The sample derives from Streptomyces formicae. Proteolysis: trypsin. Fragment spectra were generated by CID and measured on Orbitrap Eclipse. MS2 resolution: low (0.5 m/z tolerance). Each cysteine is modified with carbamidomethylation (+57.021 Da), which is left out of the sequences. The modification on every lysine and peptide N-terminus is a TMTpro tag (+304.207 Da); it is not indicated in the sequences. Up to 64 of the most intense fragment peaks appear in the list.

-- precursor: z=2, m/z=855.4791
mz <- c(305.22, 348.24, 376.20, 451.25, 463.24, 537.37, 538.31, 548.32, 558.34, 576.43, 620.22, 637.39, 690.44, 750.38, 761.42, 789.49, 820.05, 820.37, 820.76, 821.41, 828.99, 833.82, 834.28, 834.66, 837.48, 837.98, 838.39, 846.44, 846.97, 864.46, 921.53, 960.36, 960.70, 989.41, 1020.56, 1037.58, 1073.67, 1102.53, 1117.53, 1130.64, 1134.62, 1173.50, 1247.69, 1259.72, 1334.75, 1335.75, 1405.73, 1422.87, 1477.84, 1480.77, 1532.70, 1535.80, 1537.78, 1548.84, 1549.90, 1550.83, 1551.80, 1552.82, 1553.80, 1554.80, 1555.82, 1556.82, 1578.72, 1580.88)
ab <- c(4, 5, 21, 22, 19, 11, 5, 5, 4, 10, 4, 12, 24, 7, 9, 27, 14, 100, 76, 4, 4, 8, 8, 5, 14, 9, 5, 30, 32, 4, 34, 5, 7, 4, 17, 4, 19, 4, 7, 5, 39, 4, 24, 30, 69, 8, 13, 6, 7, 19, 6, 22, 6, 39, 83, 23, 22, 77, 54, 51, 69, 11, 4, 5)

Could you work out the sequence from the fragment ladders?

The precursor has m/z 855.4791 and charge 2+, which gives a neutral mass of 1708.944 Da.

The y series goes from the C-terminus, and its starting value is water plus a proton (19.018):
y ion 451.25: +432.23 = tentatively K(+304.21)
y ion 637.39: +186.14 = possibly W, or A + D, or E + G, or S + V
y ion 750.38: +112.99 = L/I
y ion 864.46: +114.08 = N
y ion 921.53: +57.07 = G
y ion 1020.56: +99.03 = V
y ion 1134.62: +114.06 = N
y ion 1247.69: +113.07 = L/I
y ion 1334.75: +87.06 = S
Last y ion to MH+: 375.20 = A with the terminal +304.21

b series, read from the N-terminus, beginning at a proton (1.007):
b1 376.20: +375.19 = A with the terminal +304.21
b2 463.24: +87.04 = S
b3 576.43: +113.19 = L/I
b4 690.44: +114.01 = N
b5 789.49: +99.05 = V
b7 960.70: +171.21 = possibly G + N
b8 1073.67: +112.97 = L/I
b9 1130.64: +56.97 = G
b10 1259.72: +129.08 = E
b11 1422.87: +163.15 = Y
b12 1535.80: +112.93 = L/I
MH+ - H2O - last b ion: 156.14 = R

The assignment is ASLNVGNLGEYLR, and calculation gives its mass as 1708.943 Da. The ladders do not distinguish L from I.

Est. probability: 99%
Fragment matches: y12 at 1334.75 | y10 at 1134.62 | y8 at 921.53 | p-H2O(2+) at 846.97 | b10 at 1259.72 | b5 at 789.49 | y11 at 1247.69 | b4 at 690.44 | b12 at 1535.80 | y3 at 451.25 | b1 at 376.20 | b8 at 1073.67 | b2 at 463.24 | y9 at 1020.56 | b11-NH3 at 1405.73 | y5 at 637.39 | b3 at 576.43 | a5 at 761.42 | y12 M+1 at 1335.75 | y10-NH3 at 1117.53 | b7 at 960.70 | y6 at 750.38 | b11 at 1422.87 | a1 at 348.24 | a3 at 548.32 | b9 at 1130.64 | y7 at 864.46 | b3-H2O at 558.34